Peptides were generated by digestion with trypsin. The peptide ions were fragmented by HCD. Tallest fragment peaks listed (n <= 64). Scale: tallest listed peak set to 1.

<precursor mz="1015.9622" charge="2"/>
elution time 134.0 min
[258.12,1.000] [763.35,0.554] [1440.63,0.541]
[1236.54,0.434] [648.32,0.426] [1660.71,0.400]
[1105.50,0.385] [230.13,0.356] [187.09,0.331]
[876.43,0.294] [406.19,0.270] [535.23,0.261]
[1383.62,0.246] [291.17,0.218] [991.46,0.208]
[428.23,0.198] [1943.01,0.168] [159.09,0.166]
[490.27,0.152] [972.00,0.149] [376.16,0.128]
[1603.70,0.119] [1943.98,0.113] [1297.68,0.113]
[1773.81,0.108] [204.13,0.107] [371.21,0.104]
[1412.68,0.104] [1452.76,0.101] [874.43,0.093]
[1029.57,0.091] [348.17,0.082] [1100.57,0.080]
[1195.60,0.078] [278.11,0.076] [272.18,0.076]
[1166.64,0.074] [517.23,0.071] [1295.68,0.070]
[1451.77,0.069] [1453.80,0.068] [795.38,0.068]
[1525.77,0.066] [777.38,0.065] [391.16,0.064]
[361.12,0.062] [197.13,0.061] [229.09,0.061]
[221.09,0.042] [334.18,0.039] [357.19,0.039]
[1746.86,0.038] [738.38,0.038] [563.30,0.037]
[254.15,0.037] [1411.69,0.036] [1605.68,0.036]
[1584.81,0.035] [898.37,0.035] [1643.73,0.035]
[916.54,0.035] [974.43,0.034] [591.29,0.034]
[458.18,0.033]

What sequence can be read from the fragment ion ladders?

A neutral mass of 2029.910 Da follows from the precursor at m/z 1015.9622 with charge 2+.

Reading the y ions from the C-terminus, with water plus a proton (19.018) as the start:
y2 204.13: +185.11 = maybe G + K; order not shown
y3 291.17: +87.04 = S
y4 406.19: +115.02 = D
y5 535.23: +129.04 = E
y7 763.35: +228.12 = maybe D + L/I, or E + V; order not shown
y8 876.43: +113.08 = L/I
y9 991.46: +115.03 = D
y10 1105.50: +114.04 = N
y11 1236.54: +131.04 = M
y13 1440.63: +204.09 = maybe F + G; order not shown
y14 1603.70: +163.07 = Y
y15 1660.71: +57.01 = G
y16 1773.81: +113.10 = L/I
How far from the last y ion to MH+? 257.11 = maybe A + W, or E + Q; order not shown

The b series is read from the N-terminus and starts from a proton (1.007):
b2 258.12: +257.11 = maybe A + W, or E + Q; order not shown
b3 371.21: +113.09 = L/I
b4 428.23: +57.02 = G
b5 591.29: +163.06 = Y
b6 648.32: +57.03 = G
b7 795.38: +147.06 = F
b(n) 1383.62: +588.24 = an open gap

Between the cleavages of b 1383.62 and y 763.35, by the precursor mass: 115.05 = D
Between the cleavages of b 1383.62 and y 535.23, by the precursor mass: 113.07 = L/I

Result: {257.11}LGYGFMNDLDLEDS{185.11}, incomplete where a mass is shown. L is written for L/I.

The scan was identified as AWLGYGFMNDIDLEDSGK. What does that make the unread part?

257.11 Da is AW, whose residues add up to 257.116.
185.11 Da is GK, whose residues add up to 185.116.
Peptide mass: 2029.909 Da (calculated).

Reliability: 99%
Peaks accounted for: b2 at 258.12, y7 at 763.35, y13 at 1440.63, y11 at 1236.54, b6 at 648.32, y15 at 1660.71, y10 at 1105.50, a2 at 230.13, y8 at 876.43, y4 at 406.19, y5 at 535.23, b12 at 1383.62, y3 at 291.17, y9 at 991.46, b4 at 428.23, imm(W) at 159.09, y14 at 1603.70, y16 at 1773.81, y2 at 204.13, b3 at 371.21, int(GYG) at 278.11, y5-H2O at 517.23, b7 at 795.38, int(MND) at 361.12, int(GY) at 221.09, int(LGY) at 334.18, int(WLG) at 357.19, a5 at 563.30, y9-NH3 at 974.43, b5 at 591.29